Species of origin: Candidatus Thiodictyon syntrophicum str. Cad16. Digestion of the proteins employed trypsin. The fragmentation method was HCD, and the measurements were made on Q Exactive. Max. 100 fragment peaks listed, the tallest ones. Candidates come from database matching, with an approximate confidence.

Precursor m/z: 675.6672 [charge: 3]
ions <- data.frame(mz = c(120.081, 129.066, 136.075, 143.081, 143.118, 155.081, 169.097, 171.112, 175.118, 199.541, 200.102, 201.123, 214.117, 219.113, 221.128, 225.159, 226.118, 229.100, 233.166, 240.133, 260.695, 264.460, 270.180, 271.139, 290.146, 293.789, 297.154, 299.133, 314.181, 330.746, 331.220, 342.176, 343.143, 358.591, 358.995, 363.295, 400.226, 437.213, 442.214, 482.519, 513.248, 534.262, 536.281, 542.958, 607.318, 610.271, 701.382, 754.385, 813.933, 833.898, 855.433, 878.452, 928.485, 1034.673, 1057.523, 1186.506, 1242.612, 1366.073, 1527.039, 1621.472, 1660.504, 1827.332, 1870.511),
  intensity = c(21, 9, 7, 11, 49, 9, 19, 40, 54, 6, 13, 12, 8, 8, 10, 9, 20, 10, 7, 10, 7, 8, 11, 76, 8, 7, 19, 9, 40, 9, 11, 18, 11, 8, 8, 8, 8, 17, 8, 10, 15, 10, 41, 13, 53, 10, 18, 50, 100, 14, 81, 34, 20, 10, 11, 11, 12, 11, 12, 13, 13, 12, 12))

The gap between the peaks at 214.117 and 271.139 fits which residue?
The separation is 57.022, consistent with glycine (G) at residue mass 57.021.

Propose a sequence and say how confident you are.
{"AAAGAPMGGVANTTTFAVFDR": "99%"}

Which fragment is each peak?
imm. F (120.081) | b2 (143.081) | y1 (175.118) | int(AAG) (200.102) | b3 (214.117) | y3^2+ (219.113) | int(GAP) (226.118) | b4 (271.139) | y2 (290.146) | int(AGAP) (297.154) | a5 (314.181) | b5 (342.176) | int(PMGG) (343.143) | y3 (437.213) | int(PMGGV) (442.214) | int(PMGGVA) (513.248) | y4 (536.281) | y5 (607.318) | y6 (754.385) | y16-NH3^2+ (833.898) | y7 (855.433) | y9 (1057.523) | y11 (1242.612)

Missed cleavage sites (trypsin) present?
Missed sites: 0.

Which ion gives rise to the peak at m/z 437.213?
It is y3 at m/z 437.213: the last 3 residues (FDR), charge 1+.